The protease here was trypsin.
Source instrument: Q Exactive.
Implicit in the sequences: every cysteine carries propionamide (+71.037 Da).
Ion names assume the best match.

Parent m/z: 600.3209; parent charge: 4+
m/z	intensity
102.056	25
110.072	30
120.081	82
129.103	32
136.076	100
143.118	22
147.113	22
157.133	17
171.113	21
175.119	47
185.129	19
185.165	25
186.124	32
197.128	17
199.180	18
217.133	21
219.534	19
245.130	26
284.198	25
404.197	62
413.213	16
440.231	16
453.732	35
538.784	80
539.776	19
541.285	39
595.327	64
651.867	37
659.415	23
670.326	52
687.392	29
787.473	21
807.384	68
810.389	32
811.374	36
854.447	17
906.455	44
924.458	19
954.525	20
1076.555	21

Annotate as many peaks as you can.
y1 +R 175.119
y4 +GHA 440.231
y5 +T 541.285
y6 +E 670.326
y7 +H 807.384
y7^2+ 404.197
y8 +V 906.455
y8^2+ 453.732
y10 +GI 1076.555
y10^2+ 538.784
y11^2+ +L 595.327
y12^2+ +L 651.867
y13^2+ +A 687.392
b6 811.374
b7 +L 924.458
internal-LG-CO 143.118
internal-AL-CO 157.133
internal-LG 171.113
internal-AL 185.129
internal-LLG 284.198
imm E 102.056
imm H 110.072
imm F 120.081
imm Y 136.076

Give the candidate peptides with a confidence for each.
YNEKEFLTALLGIVHETGHAR (0.99)

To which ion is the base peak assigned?
The m/z 136.076 peak is imm Y, meaning the immonium ion of tyrosine.

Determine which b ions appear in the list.
b6 and b7.

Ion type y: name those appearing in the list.
y1, y4, y5, y6, y7, y8, y10, y11, y12 and y13.

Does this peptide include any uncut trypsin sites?
After K4; 1 in total.